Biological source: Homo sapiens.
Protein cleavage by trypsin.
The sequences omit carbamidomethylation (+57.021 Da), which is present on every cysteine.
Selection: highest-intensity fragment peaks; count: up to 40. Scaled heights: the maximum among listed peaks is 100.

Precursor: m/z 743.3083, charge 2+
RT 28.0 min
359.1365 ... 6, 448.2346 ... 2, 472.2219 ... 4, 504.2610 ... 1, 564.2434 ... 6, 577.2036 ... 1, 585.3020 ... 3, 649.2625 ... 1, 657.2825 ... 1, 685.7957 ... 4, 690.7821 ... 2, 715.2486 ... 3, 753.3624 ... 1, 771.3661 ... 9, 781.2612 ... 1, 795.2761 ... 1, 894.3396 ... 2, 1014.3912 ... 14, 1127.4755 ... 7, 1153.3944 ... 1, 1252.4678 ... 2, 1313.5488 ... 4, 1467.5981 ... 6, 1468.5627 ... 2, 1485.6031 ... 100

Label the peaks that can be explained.
mz,ion
448.2346,y4+
585.3020,y5+ +H
771.3661,y7+ +GE
1014.3912,y8+ +Y[Phospho]
1127.4755,y9+ +L
564.2434,y9++
1313.5488,y10+ +W
657.2825,y10++
685.7957,y11++ +G
359.1365,b3+ +DGW
472.2219,b4+ +L
715.2486,b5+ +Y[Phospho]
1153.3944,b9+
577.2036,b9++
1252.4678,b10+ +V
753.3624,y7-H2O+
1485.6031,precursor+

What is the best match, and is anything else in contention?
DGWLY[Phospho]GEHDVSK
ID confidence: almost certain, 99%

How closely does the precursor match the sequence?
The m/z should be 743.3059 in theory, so the error is +3.2 ppm.

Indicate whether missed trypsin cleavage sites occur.
The peptide contains none.

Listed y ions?
y4, y5, y7, y8, y9, y10 and y11.